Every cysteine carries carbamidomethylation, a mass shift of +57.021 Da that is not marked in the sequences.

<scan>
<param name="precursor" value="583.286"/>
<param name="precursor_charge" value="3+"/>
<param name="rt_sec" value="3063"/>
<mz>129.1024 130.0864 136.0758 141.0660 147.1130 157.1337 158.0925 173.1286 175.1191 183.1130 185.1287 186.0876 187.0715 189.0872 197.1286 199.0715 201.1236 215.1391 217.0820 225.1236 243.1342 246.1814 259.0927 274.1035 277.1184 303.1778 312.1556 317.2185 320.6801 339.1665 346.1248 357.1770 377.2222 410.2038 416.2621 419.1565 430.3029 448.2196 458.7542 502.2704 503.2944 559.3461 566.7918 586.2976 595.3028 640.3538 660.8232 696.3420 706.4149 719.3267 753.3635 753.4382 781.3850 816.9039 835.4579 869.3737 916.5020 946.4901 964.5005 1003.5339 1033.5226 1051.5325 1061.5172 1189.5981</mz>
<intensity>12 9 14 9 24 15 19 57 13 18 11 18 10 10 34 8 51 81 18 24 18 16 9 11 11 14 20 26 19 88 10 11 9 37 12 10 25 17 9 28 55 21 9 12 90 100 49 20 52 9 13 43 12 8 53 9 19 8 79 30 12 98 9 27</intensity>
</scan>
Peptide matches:
1) ELNAMGESYIHSLGAR (prob. 0.99)
PTMs: none | Calculated monoisotopic mass: 1746.8359 Da | Cleavages seen: 13 of 15 | From protein: Methionine aminopeptidase (map, A0AA86AN77) | Protein's organism: Sulfurospirillum multivorans | Neutral mass: 1746.836 Da | Order taken from the database: E1-L2, G14-A15
What each peak is: 136.0758 Y immonium, 158.0925 y1-NH3, 173.1286 int. SL-CO, 175.1191 y1, 183.1130 int. SL-H2O, 186.0876 int. NA, 187.0715 int. GE, 189.0872 int. ES-CO, 199.0715 int. ES-H2O, 201.1236 int. SL, 215.1391 a2, 217.0820 int. ES, 225.1236 b2-H2O, 243.1342 b2, 274.1035 int. GES, 303.1778 y3, 320.6801 y6++, 339.1665 b3-H2O, 357.1770 b3, 377.2222 y7++, 410.2038 b4-H2O, 416.2621 y4, 458.7542 y8++, 502.2704 y9++, 503.2944 y5, 566.7918 y10++, 586.2976 y11-H2O++, 595.3028 y11++, 640.3538 y6, 660.8232 y12++, 696.3420 y13++, 753.3635 y14++, 753.4382 y7, 916.5020 y8, 1003.5339 y9, 1189.5981 y11

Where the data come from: Species listed for the study: Sulfurospirillum multivorans and Sulfurospirillum cavolei NBRC 109482. Recorded for this sample: material: cells; extract: crude extract, short SDS gel cleanup. Digestion: trypsin. Acquisition: HCD on Orbitrap Fusion.